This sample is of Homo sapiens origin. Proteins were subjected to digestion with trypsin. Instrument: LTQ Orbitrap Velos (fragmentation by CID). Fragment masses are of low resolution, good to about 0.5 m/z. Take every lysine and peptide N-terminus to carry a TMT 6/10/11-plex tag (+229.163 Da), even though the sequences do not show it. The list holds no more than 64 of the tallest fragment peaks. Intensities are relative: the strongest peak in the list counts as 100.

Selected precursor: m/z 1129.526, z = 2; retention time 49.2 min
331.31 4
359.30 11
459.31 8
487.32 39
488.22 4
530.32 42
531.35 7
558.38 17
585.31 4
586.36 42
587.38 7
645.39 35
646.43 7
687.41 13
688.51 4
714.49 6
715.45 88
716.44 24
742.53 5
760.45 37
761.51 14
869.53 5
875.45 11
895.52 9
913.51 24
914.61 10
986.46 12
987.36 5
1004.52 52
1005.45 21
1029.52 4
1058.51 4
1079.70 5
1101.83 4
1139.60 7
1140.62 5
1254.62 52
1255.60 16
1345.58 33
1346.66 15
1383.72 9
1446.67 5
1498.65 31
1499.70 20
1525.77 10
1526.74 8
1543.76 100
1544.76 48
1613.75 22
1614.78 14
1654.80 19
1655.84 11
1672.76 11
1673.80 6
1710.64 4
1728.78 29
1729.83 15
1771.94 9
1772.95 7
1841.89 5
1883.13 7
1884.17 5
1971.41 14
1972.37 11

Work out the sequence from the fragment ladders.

Precursor neutral mass is 2257.037 Da (m/z 1129.526, charge state 2+).

With water plus a proton (19.018) as the starting point, the y ladder from the C-terminus reads:
y 530.32: +511.30 = a gap, not read here
y 645.39: +115.07 = D
y 760.45: +115.06 = D
y 875.45: +115.00 = D
y 1004.52: +129.07 = E
y 1345.58: +341.06 = a gap, not read here
y 1446.67: +101.09 = T
y 1543.76: +97.09 = P
y 1672.76: +129.00 = E
y 1771.94: +99.18 = V
How far from the last y ion to MH+? 486.10 = a gap consistent with A + W, or E + Q, or R + T, after taking off the terminal +229.16

b series | from N-terminus | start H+ (1.007):
b1 359.30: +358.29 = E with the terminal +229.16
b2 487.32: +128.02 = Q
b3 586.36: +99.04 = V
b4 715.45: +129.09 = E
b6 913.51: +198.06 = a gap consistent with P + T, or V + V
b8 1139.60: +226.09 = a gap consistent with E + P, or L/I + L/I
b9 1254.62: +115.02 = D
b10 1383.72: +129.10 = E
b11 1498.65: +114.93 = D
b12 1613.75: +115.10 = D
b13 1728.78: +115.03 = D
b14 1841.89: +113.11 = L/I
From: last b ion; to: whole peptide (MH+ - H2O); difference: 398.14 = a gap, not read here

Partial sequence: EQVEPT<gap 226.09>DEDDDL<gap 398.14>. Leu and Ile weigh the same, so both are written L.

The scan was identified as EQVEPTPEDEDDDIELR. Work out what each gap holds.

226.09 = PE (calculated 226.095)
398.14 = ELR (calculated 398.228)
Peptide mass: 2257.044 Da (calculated).

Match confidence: almost certain
Marked peaks:
a1: 331.31
b1: 359.30
a2: 459.31
b2: 487.32
b2 M+1: 488.22
y4: 530.32
y4 M+1: 531.35
a3: 558.38
b3: 586.36
b3 M+1: 587.38
y5: 645.39
y5 M+1: 646.43
a4: 687.41
b4: 715.45
b4 M+1: 716.44
y6-18: 742.53
y6: 760.45
y6 M+1: 761.51
y7: 875.45
b6-18: 895.52
b6: 913.51
b6 M+1: 914.61
y8-18: 986.46
y8-18 M+1: 987.36
y8: 1004.52
y8 M+1: 1005.45
b8: 1139.60
b8 M+1: 1140.62
b9: 1254.62
b9 M+1: 1255.60
y11: 1345.58
y11 M+1: 1346.66
b10: 1383.72
y12: 1446.67
b11: 1498.65
b11 M+1: 1499.70
y13-18: 1525.77
y13: 1543.76
y13 M+1: 1544.76
b12: 1613.75
b12 M+1: 1614.78
y14-18: 1654.80
y14-18 M+1: 1655.84
y14: 1672.76
y14 M+1: 1673.80
b13-18: 1710.64
b13: 1728.78
b13 M+1: 1729.83
y15: 1771.94
y15 M+1: 1772.95
b14: 1841.89